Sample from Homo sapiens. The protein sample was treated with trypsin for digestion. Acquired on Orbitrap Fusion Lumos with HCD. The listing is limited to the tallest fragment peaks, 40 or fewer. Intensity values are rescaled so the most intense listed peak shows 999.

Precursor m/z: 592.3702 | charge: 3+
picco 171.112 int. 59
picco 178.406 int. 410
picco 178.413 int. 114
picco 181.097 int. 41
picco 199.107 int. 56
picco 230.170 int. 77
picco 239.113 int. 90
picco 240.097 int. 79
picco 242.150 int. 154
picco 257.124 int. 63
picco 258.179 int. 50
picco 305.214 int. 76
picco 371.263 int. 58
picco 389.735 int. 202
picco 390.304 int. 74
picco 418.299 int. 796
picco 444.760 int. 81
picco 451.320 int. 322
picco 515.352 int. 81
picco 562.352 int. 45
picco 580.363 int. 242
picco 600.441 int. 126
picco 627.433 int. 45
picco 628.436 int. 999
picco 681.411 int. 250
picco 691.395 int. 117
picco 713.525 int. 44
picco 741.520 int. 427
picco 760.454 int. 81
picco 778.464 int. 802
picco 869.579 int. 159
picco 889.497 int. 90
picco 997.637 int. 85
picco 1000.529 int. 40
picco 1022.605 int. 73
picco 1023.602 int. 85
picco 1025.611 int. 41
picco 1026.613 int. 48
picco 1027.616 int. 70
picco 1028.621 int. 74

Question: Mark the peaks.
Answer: 451.320: y1, 580.363: y2, 681.411: y3, 778.464: y4, 389.735: y4++, 418.299: b1, 515.352: b2, 628.436: b3, 741.520: b4, 869.579: b5, 997.637: b6, 562.352: y2-H2O, 760.454: y4-H2O, 889.497: y5-NH3, 444.760: y5-H2O++, 390.304: a1, 600.441: a3, 713.525: a4, 171.112: internal PT-CO, 181.097: internal PT-H2O, 199.107: internal PT, 242.150: internal LQ, 257.124: internal QQ, 305.214: whole tag

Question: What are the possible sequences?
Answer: [+304.2071]-LPILQQPTEK[+304.2071] (prob. 0.99)